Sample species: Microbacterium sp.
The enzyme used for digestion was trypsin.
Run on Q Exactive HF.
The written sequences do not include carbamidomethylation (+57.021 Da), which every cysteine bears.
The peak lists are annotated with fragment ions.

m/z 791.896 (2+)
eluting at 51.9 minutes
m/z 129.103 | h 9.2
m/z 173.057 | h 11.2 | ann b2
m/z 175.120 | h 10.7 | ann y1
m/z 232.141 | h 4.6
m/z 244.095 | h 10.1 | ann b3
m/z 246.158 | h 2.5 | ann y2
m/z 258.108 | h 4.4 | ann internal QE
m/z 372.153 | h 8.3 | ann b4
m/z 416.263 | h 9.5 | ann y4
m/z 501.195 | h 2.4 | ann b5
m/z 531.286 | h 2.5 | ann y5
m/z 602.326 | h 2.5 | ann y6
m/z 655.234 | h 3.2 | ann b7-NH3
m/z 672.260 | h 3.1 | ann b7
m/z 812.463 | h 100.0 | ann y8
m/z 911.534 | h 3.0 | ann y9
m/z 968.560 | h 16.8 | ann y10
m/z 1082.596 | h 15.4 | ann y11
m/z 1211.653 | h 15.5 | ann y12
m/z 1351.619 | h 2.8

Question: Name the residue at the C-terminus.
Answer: It is arginine (R).

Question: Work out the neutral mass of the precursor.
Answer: By the relation M = (m/z − 1.00728) × 2, M is 1581.777 Da.

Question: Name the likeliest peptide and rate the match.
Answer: DGAQENGVPIADAVAR (99%)

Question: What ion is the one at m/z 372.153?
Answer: It is b4 at m/z 372.153: the first 4 residues (DGAQ), charge 1+.